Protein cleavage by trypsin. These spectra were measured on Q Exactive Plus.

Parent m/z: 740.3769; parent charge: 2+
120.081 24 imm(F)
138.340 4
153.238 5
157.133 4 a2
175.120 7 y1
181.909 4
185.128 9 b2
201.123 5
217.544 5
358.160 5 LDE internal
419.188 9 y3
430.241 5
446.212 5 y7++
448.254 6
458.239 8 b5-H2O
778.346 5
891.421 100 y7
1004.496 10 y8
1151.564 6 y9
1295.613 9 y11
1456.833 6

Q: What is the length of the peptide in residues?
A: 13 residues.

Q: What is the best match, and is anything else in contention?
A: IAGSFLPFLDEDR
ID confidence: near certain, 99%
Other candidates: none